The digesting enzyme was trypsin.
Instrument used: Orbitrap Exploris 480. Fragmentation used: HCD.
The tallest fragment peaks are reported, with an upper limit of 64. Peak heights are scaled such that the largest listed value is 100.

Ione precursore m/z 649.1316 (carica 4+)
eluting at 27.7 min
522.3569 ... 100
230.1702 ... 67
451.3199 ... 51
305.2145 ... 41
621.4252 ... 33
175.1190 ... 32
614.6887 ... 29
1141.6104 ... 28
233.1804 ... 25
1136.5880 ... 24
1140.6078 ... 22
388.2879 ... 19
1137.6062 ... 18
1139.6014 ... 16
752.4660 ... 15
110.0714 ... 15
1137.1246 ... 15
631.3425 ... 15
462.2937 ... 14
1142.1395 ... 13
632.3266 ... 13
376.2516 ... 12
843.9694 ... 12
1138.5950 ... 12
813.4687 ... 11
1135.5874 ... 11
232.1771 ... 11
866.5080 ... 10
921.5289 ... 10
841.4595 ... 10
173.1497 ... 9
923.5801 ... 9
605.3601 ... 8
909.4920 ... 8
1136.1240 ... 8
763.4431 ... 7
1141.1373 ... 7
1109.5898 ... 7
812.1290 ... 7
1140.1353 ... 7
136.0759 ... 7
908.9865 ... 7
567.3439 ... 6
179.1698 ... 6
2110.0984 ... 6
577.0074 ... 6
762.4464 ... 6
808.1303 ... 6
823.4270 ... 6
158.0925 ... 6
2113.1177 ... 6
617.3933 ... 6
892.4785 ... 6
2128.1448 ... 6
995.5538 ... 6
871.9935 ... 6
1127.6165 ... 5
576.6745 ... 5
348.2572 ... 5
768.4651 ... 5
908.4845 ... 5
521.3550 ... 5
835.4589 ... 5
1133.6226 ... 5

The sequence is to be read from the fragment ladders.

With a charge of 4+, the precursor at m/z 649.1316 amounts to 2592.497 Da as a neutral molecule.

Stepping through the y ions from the C-terminus, beginning from water plus a proton (19.018):
y1 451.3199: +432.3021 = K(+304.21)
y2 522.3569: +71.0370 = A
y3 621.4252: +99.0683 = V
y4 752.4660: +131.0408 = M
y5 866.5080: +114.0420 = N
y6 995.5538: +129.0458 = E
y7 1109.5898: +114.0360 = N
Beyond the last y ion, up to the whole peptide (MH+): 1483.91 = a gap that this step does not resolve

b series | from N-terminus | start H+ (1.007):
b1 376.2516: +375.2443 = A with the terminal +304.21
b3 923.5801: +547.3285 = a gap that fits D + K(+304.21) (order open)

The complement of y 1109.5898 lies 561.34 from b 923.5801: a gap that fits E + K(+304.21) (order open)

That gives [TMTpro]-A(547.3285 Da)(561.34 Da)NENMVAK[TMTpro]; these steps do not settle the rest.

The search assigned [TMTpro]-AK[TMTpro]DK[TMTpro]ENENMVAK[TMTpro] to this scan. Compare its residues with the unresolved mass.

K[TMTpro]D weighs 547.329, for the gap of 547.3285.
K[TMTpro]E weighs 561.345, for the gap of 561.34.
Total: 2592.505 Da calculated, 2592.497 Da from the precursor.

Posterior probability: 0.99
Annotated peaks: y1 (451.3199); y2 (522.3569); y3 (621.4252); y4 (752.4660); y5 (866.5080); y6 (995.5538); y7 (1109.5898); b1 (376.2516); b3 (923.5801); b3 2+ (462.2937); b7 3+ (576.6745); b8 2+ (921.5289); b8 3+ (614.6887); a1 (348.2572); cleaved tag (305.2145); b7 3+ isotope (577.0074)